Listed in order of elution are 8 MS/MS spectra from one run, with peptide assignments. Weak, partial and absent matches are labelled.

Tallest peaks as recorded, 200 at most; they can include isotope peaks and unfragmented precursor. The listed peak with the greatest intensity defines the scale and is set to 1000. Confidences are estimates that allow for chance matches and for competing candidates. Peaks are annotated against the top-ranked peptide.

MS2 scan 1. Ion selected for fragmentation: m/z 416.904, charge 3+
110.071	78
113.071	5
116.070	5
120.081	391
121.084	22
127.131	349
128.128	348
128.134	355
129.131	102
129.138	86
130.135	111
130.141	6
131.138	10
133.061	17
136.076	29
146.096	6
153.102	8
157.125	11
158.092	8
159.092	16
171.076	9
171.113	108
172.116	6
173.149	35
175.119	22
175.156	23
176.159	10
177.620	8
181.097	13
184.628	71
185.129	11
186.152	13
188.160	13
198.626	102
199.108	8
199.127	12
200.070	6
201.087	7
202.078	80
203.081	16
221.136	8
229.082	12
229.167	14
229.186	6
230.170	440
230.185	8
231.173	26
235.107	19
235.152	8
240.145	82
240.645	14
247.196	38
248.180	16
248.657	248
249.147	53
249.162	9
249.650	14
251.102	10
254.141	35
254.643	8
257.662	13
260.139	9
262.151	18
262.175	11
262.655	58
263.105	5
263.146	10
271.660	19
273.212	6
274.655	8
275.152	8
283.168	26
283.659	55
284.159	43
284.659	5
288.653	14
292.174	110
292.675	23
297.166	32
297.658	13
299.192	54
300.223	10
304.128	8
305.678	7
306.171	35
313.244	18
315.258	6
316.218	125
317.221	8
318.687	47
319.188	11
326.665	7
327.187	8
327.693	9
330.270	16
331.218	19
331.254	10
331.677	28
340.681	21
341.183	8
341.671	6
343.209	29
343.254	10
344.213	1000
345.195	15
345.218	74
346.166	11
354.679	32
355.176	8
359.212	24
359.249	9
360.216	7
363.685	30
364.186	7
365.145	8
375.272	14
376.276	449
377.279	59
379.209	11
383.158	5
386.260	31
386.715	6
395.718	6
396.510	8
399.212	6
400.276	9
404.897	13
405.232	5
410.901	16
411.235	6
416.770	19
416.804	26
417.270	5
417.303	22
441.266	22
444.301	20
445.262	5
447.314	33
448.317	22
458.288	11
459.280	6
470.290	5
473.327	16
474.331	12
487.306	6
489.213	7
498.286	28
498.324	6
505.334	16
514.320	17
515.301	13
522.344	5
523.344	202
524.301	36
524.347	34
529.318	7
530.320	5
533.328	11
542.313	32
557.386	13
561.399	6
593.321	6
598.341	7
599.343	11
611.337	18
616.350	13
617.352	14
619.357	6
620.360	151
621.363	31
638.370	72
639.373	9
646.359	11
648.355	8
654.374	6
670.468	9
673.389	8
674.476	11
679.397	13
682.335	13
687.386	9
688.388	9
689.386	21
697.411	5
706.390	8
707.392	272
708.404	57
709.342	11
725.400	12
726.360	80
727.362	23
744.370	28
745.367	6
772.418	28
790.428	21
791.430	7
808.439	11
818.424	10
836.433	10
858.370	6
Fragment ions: 120.08: F immonium, 121.08: F immonium isotope, 127.13: tag reporter, 128.13: tag reporter, 128.13: tag reporter, 129.13: tag reporter, 129.14: tag reporter, 130.14: tag reporter, 130.14: tag reporter, 131.14: tag reporter, 171.08: TS(-18.01) internal, 171.11: PT-28 internal, 172.12: PT-28 internal isotope, 181.10: PT-18 internal, 199.11: PT internal, 230.17: cleaved tag, 231.17: cleaved tag isotope, 262.18: y2^2, 316.22: a1, 317.22: a1 isotope, 344.21: b1, 345.20: y4-18^2, 345.22: b1 isotope, 359.25: y1-17, 376.28: y1, 377.28: y1 isotope, 383.16: PTS(-18.01)D internal, 395.72: y5-18^2, 410.90: p-18^3, 411.24: p-18^3 isotope, 441.27: b2, 505.33: y2-18, 514.32: a3, 523.34: y2, 524.30: b3-18, 524.35: y2 isotope, 542.31: b3, 593.32: b4-18, 611.34: b4, 620.36: y3-18, 621.36: y3-18 isotope, 638.37: y3, 639.37: y3 isotope, 689.39: y4-18, 707.39: y4, 726.36: b5, 727.36: b5 isotope, 790.43: y5-18, 791.43: y5-18 isotope, 808.44: y5
Sequences that fit:
1. (+229.16)-NPTS(-18.01)DFK(+229.16): 0.75
2. (+229.16)-NPTSD(-18.01)FK(+229.16): 0.05
3. (+229.16)-NPT(-18.01)SDFK(+229.16): 0.05
The fragments leave the site open.

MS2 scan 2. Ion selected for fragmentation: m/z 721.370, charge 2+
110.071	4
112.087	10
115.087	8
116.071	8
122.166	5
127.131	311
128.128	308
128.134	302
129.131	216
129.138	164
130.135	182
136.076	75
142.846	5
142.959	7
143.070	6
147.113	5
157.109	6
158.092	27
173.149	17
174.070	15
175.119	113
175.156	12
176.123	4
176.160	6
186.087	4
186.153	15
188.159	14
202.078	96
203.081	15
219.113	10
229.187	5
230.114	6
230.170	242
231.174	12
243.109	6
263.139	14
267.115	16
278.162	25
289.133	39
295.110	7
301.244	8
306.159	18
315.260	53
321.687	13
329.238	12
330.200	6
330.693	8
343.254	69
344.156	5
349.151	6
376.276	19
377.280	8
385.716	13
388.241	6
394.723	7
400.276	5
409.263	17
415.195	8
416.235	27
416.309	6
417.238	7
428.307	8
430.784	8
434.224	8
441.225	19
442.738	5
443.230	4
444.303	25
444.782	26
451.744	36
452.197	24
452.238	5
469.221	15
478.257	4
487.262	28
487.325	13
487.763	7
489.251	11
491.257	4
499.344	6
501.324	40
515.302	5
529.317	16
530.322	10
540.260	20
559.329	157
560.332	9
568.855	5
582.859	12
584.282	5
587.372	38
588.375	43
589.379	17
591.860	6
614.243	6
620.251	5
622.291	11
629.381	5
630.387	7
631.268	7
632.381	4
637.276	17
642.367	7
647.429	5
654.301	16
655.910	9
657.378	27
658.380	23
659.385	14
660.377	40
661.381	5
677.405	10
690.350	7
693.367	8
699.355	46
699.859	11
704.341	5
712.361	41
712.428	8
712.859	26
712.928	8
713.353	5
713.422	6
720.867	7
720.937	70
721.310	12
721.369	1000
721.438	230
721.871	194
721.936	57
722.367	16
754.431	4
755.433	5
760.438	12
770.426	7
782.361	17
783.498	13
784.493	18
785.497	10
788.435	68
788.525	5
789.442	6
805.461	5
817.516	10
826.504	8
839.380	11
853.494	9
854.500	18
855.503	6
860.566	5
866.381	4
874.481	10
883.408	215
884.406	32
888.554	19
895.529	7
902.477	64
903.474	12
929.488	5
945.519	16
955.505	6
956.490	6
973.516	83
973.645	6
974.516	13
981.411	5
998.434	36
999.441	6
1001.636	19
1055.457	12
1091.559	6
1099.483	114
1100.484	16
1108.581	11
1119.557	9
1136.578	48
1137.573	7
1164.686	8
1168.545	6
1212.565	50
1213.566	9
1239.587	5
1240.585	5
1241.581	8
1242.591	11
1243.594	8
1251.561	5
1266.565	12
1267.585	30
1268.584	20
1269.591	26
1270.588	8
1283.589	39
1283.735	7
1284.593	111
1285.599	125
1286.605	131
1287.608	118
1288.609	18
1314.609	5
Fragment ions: 112.09: R-17 immonium, 127.13: tag reporter, 128.13: tag reporter, 128.13: tag reporter, 129.13: tag reporter, 129.14: tag reporter, 130.14: tag reporter, 136.08: Y immonium, 157.11: y1-18, 158.09: y1-17, 175.12: y1, 176.12: y1 isotope, 186.09: NA internal, 230.11: TQ internal, 230.17: cleaved tag, 231.17: cleaved tag isotope, 243.11: QN internal, 267.12: YM-28 internal, 289.13: y2-17, 295.11: YM internal, 306.16: y2, 315.26: a1, 343.25: b1, 344.16: TQN internal, 349.15: NAY internal, 415.20: TQNA internal, 416.31: a2, 444.30: b2, 452.20: y3-17, 469.22: y3, 540.26: y4, 559.33: b3, 560.33: b3 isotope, 632.38: a4, 637.28: y5-17, 642.37: b4-18, 654.30: y5, 660.38: b4, 661.38: b4 isotope, 712.36: p-18^2, 712.86: p-18^2 isotope, 721.37: p^2, 721.87: p^2 isotope, 722.37: p^2 2nd isotope, 760.44: a5, 770.43: b5-18, 782.36: y6, 788.44: b5, 789.44: b5 isotope, 866.38: y7-17, 874.48: a6, 883.41: y7, 884.41: y7 isotope, 902.48: b6, 903.47: b6 isotope, 945.52: a7, 955.51: b7-18, 956.49: b7-17, 973.52: b7, 974.52: b7 isotope, 981.41: y8-17, 998.43: y8, 999.44: y8 isotope, 1099.48: y9, 1100.48: y9 isotope, 1108.58: a8, 1119.56: b8-17, 1136.58: b8, 1137.57: b8 isotope
Sequences that fit:
1. (+229.16)-LTDTQNAYMR: 0.99
Mods: a TMT 6/10/11-plex tag on the N-terminus | Residues the ladder does not order: none

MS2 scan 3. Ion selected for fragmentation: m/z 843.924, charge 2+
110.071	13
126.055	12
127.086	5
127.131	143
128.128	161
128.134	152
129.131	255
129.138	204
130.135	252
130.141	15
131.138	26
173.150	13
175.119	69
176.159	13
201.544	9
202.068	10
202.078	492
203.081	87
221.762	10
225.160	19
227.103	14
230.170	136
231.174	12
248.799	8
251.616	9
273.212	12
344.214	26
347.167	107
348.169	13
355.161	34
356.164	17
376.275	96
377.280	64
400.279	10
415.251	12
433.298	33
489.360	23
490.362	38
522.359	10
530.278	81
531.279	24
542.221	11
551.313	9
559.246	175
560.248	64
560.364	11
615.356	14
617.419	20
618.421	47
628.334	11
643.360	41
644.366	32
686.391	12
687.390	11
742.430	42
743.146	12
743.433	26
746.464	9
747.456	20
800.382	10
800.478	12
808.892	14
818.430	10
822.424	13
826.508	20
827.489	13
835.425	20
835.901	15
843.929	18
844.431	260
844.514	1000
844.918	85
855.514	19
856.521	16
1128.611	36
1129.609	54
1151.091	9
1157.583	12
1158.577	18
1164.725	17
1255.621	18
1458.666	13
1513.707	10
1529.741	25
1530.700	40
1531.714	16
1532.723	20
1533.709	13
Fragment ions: 127.13: tag reporter, 128.13: tag reporter, 128.13: tag reporter, 129.13: tag reporter, 129.14: tag reporter, 130.14: tag reporter, 130.14: tag reporter, 131.14: tag reporter, 175.12: y1, 230.17: cleaved tag, 231.17: cleaved tag isotope, 344.21: b1, 347.17: y3, 348.17: y3 isotope, 415.25: b2, 530.28: b3, 531.28: b3 isotope, 542.22: y5-17, 559.25: y5, 560.25: y5 isotope, 643.36: b4, 644.37: b4 isotope, 742.43: b5, 743.43: b5 isotope, 843.93: p^2, 855.51: b6, 856.52: b6 isotope, 1128.61: b9, 1157.58: y11
Sequences that fit:
1. (+229.16)-NADIVIGTDPDGDR: 0.90
Mods: a TMT 6/10/11-plex tag on the N-terminus | Residues the ladder does not order: G7-D9, P10-D11, G12-D13

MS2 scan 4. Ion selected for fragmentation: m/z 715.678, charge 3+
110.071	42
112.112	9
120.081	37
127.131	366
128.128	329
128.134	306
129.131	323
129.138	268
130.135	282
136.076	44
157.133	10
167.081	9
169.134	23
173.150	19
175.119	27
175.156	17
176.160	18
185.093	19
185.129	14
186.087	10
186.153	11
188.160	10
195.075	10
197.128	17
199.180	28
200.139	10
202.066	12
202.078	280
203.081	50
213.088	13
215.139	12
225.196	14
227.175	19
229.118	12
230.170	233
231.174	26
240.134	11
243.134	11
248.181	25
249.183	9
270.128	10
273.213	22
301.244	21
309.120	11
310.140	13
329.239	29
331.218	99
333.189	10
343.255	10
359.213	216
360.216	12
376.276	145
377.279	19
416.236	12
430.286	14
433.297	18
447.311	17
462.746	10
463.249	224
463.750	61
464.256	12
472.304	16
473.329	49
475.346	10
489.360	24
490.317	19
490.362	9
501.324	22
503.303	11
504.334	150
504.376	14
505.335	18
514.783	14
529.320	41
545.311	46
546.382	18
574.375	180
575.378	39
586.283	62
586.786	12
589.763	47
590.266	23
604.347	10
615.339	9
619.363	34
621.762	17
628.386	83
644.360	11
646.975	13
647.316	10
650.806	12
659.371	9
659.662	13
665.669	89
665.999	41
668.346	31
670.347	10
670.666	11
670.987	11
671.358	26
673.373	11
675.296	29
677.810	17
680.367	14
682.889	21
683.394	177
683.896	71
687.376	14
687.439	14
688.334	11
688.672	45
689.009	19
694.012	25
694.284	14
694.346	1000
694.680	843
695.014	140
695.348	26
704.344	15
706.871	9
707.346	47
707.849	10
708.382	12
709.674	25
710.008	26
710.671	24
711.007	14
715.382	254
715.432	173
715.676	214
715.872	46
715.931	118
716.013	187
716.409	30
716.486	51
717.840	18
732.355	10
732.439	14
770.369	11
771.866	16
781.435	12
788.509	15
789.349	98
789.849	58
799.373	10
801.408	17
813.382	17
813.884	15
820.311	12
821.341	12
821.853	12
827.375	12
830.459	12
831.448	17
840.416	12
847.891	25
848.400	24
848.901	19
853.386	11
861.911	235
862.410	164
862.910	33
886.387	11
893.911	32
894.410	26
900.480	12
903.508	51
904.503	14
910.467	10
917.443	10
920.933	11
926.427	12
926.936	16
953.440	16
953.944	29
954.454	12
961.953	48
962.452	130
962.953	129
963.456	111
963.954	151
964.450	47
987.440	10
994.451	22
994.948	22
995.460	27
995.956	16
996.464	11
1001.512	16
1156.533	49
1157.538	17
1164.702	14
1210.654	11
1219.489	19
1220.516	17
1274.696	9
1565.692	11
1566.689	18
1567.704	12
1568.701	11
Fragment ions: 127.13: tag reporter, 128.13: tag reporter, 128.13: tag reporter, 129.13: tag reporter, 129.14: tag reporter, 130.14: tag reporter, 230.17: cleaved tag, 231.17: cleaved tag isotope, 331.22: a1, 359.21: b1, 360.22: b1 isotope, 376.28: y1, 377.28: y1 isotope, 430.29: y2-17, 447.31: y2, 504.33: y3, 505.34: y3 isotope, 586.28: y9^2, 586.79: y9^2 isotope, 619.36: y4, 650.81: y10^2, 668.35: b4-64, 694.35: p-64^3, 694.68: p-64^3 isotope, 695.01: p-64^3 2nd isotope, 695.35: p-64^3 3rd isotope, 707.35: y11^2, 707.85: y11^2 isotope, 709.67: p-18^3, 710.01: p-18^3 isotope, 715.68: p^3, 716.01: p^3 isotope, 732.44: y5, 771.87: y12^2, 861.91: y14-64^2, 862.41: y14-64^2 isotope, 862.91: y14-64^2 2nd isotope, 893.91: y14^2, 894.41: y14^2 isotope, 903.51: y7, 910.47: b6-64
Sequences that fit:
1. (+229.16)-EPM(+15.99)ELEMDGNIDGAK(+229.16) + a sodium ion in place of a proton (+21.982 Da) (site open): 0.85

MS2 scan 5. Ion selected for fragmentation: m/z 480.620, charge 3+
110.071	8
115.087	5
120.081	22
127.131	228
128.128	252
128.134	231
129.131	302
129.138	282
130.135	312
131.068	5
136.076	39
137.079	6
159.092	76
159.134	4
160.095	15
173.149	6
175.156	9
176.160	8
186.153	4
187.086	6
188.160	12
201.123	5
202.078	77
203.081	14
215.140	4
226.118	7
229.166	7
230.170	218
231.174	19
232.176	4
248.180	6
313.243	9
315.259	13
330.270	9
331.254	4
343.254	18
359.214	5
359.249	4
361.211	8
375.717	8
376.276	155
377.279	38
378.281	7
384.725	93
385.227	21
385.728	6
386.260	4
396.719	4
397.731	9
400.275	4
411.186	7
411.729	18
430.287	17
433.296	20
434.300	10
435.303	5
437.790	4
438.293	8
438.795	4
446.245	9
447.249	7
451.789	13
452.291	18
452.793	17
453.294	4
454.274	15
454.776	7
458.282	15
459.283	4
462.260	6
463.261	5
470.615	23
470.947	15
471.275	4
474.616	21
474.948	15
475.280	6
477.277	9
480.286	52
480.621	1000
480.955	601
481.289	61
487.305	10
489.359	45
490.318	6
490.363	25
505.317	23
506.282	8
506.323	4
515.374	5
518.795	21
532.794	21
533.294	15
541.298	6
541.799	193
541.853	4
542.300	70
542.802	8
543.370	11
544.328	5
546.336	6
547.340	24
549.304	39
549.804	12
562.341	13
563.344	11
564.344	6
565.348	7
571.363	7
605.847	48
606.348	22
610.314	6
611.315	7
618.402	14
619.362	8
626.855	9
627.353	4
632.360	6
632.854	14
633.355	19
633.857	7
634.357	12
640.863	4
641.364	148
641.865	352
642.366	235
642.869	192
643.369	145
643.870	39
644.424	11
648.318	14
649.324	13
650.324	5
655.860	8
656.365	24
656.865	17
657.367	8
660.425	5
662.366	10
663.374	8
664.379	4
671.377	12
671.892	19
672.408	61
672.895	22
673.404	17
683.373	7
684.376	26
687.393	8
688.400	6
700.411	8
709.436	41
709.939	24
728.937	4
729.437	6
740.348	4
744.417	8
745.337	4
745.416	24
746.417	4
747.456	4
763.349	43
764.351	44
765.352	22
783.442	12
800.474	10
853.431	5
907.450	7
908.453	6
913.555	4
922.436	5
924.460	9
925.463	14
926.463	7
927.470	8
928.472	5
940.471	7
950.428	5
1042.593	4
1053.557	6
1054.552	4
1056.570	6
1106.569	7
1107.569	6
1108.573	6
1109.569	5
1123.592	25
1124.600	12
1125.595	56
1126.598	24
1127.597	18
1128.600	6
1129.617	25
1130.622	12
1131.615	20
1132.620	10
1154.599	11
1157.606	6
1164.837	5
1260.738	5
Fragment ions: 127.13: tag reporter, 128.13: tag reporter, 128.13: tag reporter, 129.13: tag reporter, 129.14: tag reporter, 130.14: tag reporter, 230.17: cleaved tag, 231.17: cleaved tag isotope, 232.18: cleaved tag 2nd isotope, 315.26: a1, 343.25: b1, 359.25: y1-17, 375.72: y4-18^2, 376.28: y1, 377.28: y1 isotope, 378.28: y1 2nd isotope, 384.73: y4^2, 385.23: y4^2 isotope, 385.73: y4^2 2nd isotope, 430.29: b2, 474.62: p-18^3, 474.95: p-18^3 isotope, 475.28: p-18^3 2nd isotope, 480.62: p^3, 480.96: p^3 isotope, 481.29: p^3 2nd isotope, 515.37: a3, 543.37: b3, 549.30: y7^2, 549.80: y7^2 isotope, 672.41: b4, 783.44: b5-17, 800.47: b5, 913.56: b6
Sequences that fit:
1. (+229.16)-LSLEQIEK(+229.16) with a sodium ion in place of a proton (+21.982 Da) (unlocalised): 0.85
2. (+229.16)-LSLEQEIK(+229.16) with a sodium ion in place of a proton (+21.982 Da); the site is not settled: 0.05
The order of two neighbouring residues is in doubt.

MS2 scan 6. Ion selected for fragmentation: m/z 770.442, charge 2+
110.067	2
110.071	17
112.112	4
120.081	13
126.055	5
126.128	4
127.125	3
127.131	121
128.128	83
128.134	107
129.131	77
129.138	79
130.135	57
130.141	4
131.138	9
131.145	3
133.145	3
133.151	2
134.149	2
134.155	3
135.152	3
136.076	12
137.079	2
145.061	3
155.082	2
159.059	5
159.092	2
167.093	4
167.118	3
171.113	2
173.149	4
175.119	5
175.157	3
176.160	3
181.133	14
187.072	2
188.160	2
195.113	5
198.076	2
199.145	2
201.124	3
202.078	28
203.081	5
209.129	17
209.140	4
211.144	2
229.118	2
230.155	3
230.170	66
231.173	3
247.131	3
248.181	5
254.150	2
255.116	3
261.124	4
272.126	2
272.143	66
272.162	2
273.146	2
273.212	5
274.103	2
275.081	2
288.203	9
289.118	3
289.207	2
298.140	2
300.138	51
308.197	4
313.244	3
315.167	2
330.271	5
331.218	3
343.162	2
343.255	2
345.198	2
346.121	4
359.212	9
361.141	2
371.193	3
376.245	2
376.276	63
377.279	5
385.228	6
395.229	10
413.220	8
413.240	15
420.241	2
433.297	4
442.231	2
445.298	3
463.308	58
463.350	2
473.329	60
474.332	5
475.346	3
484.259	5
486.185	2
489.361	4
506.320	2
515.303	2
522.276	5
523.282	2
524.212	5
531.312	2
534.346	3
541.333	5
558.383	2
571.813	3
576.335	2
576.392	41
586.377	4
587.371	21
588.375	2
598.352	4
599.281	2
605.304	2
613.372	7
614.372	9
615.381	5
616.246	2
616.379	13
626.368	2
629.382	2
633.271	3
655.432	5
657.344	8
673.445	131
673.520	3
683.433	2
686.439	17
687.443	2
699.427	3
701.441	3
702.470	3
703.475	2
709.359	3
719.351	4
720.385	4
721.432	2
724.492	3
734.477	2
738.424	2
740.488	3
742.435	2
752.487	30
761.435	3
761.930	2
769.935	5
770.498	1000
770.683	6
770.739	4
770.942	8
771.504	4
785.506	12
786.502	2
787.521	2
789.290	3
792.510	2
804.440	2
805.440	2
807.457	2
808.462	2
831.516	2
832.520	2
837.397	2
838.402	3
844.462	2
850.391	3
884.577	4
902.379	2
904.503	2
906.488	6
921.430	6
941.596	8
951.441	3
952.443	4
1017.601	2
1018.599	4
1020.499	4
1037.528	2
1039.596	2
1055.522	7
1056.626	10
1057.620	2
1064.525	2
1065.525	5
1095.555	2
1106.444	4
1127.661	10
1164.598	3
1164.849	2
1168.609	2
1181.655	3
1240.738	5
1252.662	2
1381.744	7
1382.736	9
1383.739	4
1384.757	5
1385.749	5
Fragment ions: 126.13: tag reporter, 127.13: tag reporter, 127.13: tag reporter, 128.13: tag reporter, 128.13: tag reporter, 129.13: tag reporter, 129.14: tag reporter, 130.14: tag reporter, 130.14: tag reporter, 131.14: tag reporter, 131.15: tag reporter, 136.08: Y immonium, 137.08: Y immonium isotope, 159.09: W immonium, 230.17: cleaved tag, 231.17: cleaved tag isotope, 331.22: a1, 359.21: b1, 376.28: y1, 377.28: y1 isotope, 475.35: y2, 522.28: b2, 523.28: b2 isotope, 702.47: y4, 703.48: y4 isotope, 769.94: p^2, 831.52: y5, 832.52: y5 isotope, 837.40: b4, 838.40: b4 isotope, 951.44: b5, 952.44: b5 isotope, 1017.60: y6, 1018.60: y6 isotope, 1064.53: b6, 1065.53: b6 isotope
Sequences that fit:
1. (+229.16)-EYWENLVK(+229.16) as its M+1 isotope: 0.30

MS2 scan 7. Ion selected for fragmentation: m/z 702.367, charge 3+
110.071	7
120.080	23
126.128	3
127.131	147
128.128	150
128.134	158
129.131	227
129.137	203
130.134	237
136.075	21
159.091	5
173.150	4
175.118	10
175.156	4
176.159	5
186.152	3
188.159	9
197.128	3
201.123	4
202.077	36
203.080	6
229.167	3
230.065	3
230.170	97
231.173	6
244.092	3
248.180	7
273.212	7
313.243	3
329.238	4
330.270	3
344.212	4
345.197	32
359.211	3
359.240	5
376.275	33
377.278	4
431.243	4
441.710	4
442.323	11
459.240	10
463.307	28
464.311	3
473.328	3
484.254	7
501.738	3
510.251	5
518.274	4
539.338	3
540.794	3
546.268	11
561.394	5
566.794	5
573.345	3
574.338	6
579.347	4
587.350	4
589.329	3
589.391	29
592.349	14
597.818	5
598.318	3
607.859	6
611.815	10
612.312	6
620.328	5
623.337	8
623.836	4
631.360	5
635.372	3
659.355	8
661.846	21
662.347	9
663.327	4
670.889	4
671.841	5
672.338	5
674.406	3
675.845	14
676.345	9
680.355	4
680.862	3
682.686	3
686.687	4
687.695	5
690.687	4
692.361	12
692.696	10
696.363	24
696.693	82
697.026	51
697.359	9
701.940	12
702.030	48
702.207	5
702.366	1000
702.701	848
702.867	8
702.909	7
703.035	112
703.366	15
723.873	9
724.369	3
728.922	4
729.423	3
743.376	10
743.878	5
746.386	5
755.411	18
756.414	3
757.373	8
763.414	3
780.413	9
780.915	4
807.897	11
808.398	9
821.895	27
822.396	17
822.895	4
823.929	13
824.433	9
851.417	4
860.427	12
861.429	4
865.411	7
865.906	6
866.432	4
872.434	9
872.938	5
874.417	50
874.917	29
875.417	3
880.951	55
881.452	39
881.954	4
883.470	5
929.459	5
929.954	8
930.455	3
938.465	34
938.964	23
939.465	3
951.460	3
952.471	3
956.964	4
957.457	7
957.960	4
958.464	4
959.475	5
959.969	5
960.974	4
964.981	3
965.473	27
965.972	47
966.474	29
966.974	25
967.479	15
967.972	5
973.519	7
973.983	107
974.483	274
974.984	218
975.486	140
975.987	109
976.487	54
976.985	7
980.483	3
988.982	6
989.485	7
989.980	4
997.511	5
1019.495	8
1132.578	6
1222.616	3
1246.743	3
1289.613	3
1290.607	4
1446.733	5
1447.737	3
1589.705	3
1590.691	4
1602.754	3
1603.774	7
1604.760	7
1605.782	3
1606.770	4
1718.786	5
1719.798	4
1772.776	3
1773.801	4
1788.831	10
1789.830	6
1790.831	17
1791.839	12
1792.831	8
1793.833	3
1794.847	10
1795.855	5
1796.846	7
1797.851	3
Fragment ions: no ion series assigned
Sequences that fit: unidentified

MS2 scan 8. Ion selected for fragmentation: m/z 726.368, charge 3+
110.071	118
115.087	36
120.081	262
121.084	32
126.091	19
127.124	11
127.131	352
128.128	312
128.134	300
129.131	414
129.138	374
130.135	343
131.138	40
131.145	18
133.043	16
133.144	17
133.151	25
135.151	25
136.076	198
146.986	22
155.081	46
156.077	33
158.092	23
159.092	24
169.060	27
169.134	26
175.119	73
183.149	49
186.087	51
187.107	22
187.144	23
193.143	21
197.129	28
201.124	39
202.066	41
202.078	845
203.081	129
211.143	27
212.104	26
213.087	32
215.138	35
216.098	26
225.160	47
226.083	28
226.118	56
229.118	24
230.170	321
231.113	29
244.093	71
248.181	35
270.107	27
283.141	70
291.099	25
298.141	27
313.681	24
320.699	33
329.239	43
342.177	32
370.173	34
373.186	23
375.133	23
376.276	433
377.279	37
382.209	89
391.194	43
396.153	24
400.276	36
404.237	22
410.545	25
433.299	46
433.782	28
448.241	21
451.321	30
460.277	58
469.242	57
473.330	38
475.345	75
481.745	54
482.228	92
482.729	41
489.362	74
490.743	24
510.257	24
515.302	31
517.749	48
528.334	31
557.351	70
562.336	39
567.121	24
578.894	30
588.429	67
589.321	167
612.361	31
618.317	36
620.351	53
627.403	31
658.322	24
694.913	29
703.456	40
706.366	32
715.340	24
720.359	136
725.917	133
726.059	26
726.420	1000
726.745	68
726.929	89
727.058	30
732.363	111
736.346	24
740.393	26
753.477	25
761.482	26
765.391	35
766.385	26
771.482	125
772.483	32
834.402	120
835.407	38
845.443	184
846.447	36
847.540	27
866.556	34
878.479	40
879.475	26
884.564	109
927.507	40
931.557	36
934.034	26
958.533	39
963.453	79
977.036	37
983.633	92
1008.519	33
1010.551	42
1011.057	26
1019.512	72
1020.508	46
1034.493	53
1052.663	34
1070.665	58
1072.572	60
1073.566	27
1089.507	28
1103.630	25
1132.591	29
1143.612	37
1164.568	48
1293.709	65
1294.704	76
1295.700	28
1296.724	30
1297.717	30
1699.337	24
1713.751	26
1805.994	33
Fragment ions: 127.12: tag reporter, 127.13: tag reporter, 128.13: tag reporter, 128.13: tag reporter, 129.13: tag reporter, 129.14: tag reporter, 130.14: tag reporter, 131.14: tag reporter, 131.15: tag reporter, 158.09: y1-17, 175.12: y1, 230.17: cleaved tag, 373.19: y3-18, 391.19: y3, 460.28: b2, 589.32: b3, 618.32: y5, 715.34: y6-17, 720.36: b4, 732.36: y6, 834.40: b5, 835.41: b5 isotope, 845.44: y7, 846.45: y7 isotope, 958.53: y8, 963.45: b6, 1034.49: b7, 1072.57: y9, 1073.57: y9 isotope, 1143.61: y10
Sequences that fit:
1. (+229.16)-MVEMNEAANILNNISER: 0.98
Mods: a TMT 6/10/11-plex tag on the N-terminus | Residues the ladder does not order: M1-V2, N13-I14, S15-E16

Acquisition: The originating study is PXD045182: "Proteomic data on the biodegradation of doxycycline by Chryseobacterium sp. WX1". Sample source (organism): Chryseobacterium sp. P567. Conditions of this sample: strain: WX1; material: cells; time: 24 h; medium: doxycycline degradation medium. Digestion was done with trypsin. Peptides were fragmented with HCD and the spectra were recorded on Orbitrap Exploris 480.